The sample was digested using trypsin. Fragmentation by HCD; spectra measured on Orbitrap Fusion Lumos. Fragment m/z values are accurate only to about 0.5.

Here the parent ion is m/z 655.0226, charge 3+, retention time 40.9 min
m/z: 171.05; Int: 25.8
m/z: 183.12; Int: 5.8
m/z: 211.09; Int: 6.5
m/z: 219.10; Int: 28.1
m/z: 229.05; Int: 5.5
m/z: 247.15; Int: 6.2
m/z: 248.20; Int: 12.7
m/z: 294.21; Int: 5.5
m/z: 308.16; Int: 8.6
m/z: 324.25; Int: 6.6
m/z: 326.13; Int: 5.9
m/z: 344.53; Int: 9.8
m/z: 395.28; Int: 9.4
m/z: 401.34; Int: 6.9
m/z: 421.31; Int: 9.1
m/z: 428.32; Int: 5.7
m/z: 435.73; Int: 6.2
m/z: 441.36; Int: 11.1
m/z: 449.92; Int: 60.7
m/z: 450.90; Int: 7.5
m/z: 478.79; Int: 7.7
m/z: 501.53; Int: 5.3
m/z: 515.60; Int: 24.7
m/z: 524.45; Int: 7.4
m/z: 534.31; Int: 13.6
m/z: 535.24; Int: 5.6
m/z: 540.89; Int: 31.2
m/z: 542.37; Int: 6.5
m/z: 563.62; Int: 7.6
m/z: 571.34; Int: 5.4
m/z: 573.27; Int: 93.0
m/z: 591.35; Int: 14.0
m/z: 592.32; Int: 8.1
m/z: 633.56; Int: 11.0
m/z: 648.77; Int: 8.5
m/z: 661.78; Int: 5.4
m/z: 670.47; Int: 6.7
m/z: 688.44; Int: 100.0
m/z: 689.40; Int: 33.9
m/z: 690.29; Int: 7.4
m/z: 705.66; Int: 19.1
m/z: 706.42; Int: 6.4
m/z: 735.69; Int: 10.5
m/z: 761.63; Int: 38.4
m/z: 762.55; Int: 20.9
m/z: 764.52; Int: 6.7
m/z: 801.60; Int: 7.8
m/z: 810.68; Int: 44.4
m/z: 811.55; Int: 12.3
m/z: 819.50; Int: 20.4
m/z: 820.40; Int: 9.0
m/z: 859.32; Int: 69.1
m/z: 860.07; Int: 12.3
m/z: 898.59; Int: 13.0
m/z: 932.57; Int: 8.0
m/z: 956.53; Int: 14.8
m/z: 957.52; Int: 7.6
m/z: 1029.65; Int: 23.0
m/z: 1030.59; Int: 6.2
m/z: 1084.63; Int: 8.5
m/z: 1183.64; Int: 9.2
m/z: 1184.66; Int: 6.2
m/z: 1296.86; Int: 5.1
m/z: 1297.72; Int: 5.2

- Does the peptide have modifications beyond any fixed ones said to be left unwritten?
  The answer is no.

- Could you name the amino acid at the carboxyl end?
  It is lysine (K).

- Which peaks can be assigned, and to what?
  y2 +TK = 248.20, y3 +F = 395.28, y5 +PV = 591.35, y6 +P = 688.44, y7 +M = 819.50, y8 +H = 956.53, y8++ = 478.79, y9 +Q = 1084.63, y10 +V = 1183.64, y11 +I = 1296.86, y12++ +I = 705.66, y13++ +I = 761.63, y14++ +P = 810.68, y14+++ = 540.89, y15++ +P = 859.32, b2 +DM = 247.15, b13++ = 735.69, y6-H2O = 670.47, b2-H2O = 229.05, b3-H2O = 326.13, a2 = 219.10, y15+++ or b10++ = 573.27, y6 isotope = 689.40, y7 isotope = 820.40, y8 isotope = 957.52, y10 isotope = 1184.66, y11 isotope = 1297.72

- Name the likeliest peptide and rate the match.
  1) DMPPIIIVQHMPPVFTK, 99%

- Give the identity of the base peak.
  You are looking at y6 at m/z 688.44, which corresponds to the last 6 residues (PPVFTK), charge 1+.

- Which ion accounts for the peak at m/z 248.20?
  m/z 248.20 is identified as y2, representing the last 2 residues (TK), charge 1+.

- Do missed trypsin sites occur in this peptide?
  There are none.